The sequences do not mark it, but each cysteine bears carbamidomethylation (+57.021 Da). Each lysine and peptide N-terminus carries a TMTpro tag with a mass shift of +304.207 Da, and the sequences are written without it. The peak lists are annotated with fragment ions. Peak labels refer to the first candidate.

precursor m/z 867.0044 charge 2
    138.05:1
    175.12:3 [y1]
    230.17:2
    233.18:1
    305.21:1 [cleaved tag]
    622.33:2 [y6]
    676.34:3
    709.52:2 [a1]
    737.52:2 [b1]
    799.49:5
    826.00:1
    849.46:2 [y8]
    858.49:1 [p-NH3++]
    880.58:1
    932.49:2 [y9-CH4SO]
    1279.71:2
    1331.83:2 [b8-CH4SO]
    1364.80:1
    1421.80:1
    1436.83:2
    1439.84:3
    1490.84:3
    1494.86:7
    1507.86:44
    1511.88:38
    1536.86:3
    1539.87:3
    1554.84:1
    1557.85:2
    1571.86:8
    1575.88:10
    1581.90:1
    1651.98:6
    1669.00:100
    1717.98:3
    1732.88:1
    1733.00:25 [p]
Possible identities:
  KM[+15.9949]NLGVGAYR	strong
Formula: C64[13C]14H131N17[15N]4O20S | Precursor mass error: -0.5 ppm | Explained intensity: 14% | Bond coverage: 4 of 9 | Observed mass: 1731.994 Da | Stretches of unproven order: N3-L4, G5-Y9

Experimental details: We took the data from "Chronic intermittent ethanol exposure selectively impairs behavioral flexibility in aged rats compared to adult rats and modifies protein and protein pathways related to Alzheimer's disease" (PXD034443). Sampled organism(s): Rattus norvegicus. The sample was digested using trypsin. The mass spectrometer used for acquisition was Q Exactive HF.